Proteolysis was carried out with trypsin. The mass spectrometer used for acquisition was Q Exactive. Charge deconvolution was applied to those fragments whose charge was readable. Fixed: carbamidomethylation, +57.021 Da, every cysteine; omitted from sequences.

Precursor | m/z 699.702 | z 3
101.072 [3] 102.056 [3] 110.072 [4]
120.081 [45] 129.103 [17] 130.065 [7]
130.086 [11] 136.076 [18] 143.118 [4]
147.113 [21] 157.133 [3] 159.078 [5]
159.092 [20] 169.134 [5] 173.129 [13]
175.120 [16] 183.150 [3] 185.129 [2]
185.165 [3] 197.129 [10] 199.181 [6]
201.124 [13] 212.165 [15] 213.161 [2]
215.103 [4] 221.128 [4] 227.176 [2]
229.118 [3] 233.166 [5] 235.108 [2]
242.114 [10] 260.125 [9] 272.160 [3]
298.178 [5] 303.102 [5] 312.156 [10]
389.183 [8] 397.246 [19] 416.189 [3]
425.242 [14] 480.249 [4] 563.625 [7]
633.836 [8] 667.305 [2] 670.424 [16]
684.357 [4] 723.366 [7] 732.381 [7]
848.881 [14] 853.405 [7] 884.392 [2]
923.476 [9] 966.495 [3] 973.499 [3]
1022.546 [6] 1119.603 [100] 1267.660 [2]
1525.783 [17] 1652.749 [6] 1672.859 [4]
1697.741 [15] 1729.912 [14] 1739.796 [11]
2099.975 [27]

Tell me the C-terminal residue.
Lysine [K].

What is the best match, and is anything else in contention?
(-17.03)-QSLLFSATFPVTVKDFADK
Probability: 0.99

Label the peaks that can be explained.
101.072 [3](immonium Q) 102.056 [3](unassigned) 110.072 [4](unassigned)
120.081 [45](immonium F) 129.103 [17](y1-H2O) 130.065 [7](unassigned)
130.086 [11](y1-NH3) 136.076 [18](unassigned) 143.118 [4](unassigned)
147.113 [21](y1) 157.133 [3](unassigned) 159.078 [5](unassigned)
159.092 [20](unassigned) 169.134 [5](unassigned) 173.129 [13](unassigned)
175.120 [16](unassigned) 183.150 [3](unassigned) 185.129 [2](unassigned)
185.165 [3](unassigned) 197.129 [10](unassigned) 199.181 [6](unassigned)
201.124 [13](unassigned) 212.165 [15](unassigned) 213.161 [2](unassigned)
215.103 [4](unassigned) 221.128 [4](unassigned) 227.176 [2](unassigned)
229.118 [3](unassigned) 233.166 [5](unassigned) 235.108 [2](unassigned)
242.114 [10](internal-SAT-H2O) 260.125 [9](internal-SAT) 272.160 [3](unassigned)
298.178 [5](internal-PVT) 303.102 [5](unassigned) 312.156 [10](b3)
389.183 [8](unassigned) 397.246 [19](a4) 416.189 [3](unassigned)
425.242 [14](b4) 480.249 [4](y4) 563.625 [7](unassigned)
633.836 [8](y11++) 667.305 [2](unassigned) 670.424 [16](unassigned)
684.357 [4](y12++) 723.366 [7](y6) 732.381 [7](unassigned)
848.881 [14](unassigned) 853.405 [7](unassigned) 884.392 [2](unassigned)
923.476 [9](y8) 966.495 [3](unassigned) 973.499 [3](unassigned)
1022.546 [6](y9) 1119.603 [100](y10) 1267.660 [2](unassigned)
1525.783 [17](y14) 1652.749 [6](unassigned) 1672.859 [4](y15)
1697.741 [15](unassigned) 1729.912 [14](unassigned) 1739.796 [11](unassigned)
2099.975 [27](unassigned)

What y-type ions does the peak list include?
y1, y4, y6, y8, y9, y10, y11, y12, y14 and y15.

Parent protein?
Probable eukaryotic initiation factor 4A (Tb10.70.3290, Q38BK1), residues 207 to 225.

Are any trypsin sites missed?
1, C-terminal to K14.